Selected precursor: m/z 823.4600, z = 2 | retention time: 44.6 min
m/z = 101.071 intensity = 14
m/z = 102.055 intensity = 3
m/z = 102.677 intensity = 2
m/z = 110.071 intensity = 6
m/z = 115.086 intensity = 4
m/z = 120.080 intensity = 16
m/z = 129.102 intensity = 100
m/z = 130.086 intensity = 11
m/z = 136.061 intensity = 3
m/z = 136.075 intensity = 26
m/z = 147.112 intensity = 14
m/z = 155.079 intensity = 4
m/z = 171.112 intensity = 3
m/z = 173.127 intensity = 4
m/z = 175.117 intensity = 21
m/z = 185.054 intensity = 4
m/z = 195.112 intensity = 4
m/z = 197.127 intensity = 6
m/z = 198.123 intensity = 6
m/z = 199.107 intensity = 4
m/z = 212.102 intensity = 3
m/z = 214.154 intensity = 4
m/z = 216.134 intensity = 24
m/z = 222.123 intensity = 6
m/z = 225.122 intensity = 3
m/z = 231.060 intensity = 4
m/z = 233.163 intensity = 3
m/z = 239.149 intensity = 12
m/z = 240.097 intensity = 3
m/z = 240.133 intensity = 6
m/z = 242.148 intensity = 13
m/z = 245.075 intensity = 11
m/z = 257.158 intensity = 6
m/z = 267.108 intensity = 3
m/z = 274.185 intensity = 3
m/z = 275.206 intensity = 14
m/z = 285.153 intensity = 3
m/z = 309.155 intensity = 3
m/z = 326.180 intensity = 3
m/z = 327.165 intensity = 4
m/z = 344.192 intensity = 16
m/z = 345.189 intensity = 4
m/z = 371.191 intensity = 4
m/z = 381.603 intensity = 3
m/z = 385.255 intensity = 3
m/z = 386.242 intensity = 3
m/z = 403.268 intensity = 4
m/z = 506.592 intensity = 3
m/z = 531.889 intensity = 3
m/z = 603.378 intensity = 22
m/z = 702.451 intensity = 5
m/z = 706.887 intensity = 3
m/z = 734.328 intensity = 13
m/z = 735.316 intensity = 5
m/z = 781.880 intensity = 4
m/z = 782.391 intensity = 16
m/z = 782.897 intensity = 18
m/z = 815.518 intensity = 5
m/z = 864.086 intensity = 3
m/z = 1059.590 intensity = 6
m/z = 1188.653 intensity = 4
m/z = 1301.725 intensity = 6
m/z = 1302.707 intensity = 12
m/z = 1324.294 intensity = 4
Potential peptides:
1) SKQLEDELVSLQKK with an M+1 precursor, 0.90
Calculated mass: 1643.9094 Da; Backbone bonds with an ion: 9 of 13; Protein match: Tropomyosin alpha-1 chain (TPM1, P09493); Protein positions: 36-49; Taxon: Homo sapiens; Neutral mass: 1644.905 Da (M+1 peak); Stretches of unproven order: S1-K2, D6-L8, S10-L11
What each peak is: y(1) +K at 147.112, y(2) +K at 275.206, y(3) +Q at 403.268, y(5) +SL at 603.378, y(6) +V at 702.451, y(9) +DEL at 1059.590, y(10) +E at 1188.653, y(11) +L at 1301.725, b(2) +SK at 216.134, b(3) +Q at 344.192, y(1)-H2O at 129.102, y(1)-NH3 at 130.086, y(3)-H2O at 385.255, y(3)-NH3 at 386.242, y(12)-NH3 2+ at 706.887, b(2)-H2O at 198.123, b(2)-NH3 at 199.107, b(3)-H2O at 326.180, b(3)-NH3 at 327.165, int QLE at 371.191, Q immonium at 101.071, E immonium at 102.055

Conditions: Taxonomy: Homo sapiens. Recorded for this sample: strain: primary human umbilical vein endothelial cells (HUVEC); material: cells; extract: nuclear protein fraction; treatment: untreated control; method: Q Exactive, data-dependent label-free. Cleaved with trypsin. The technique used to fragment the peptides was HCD.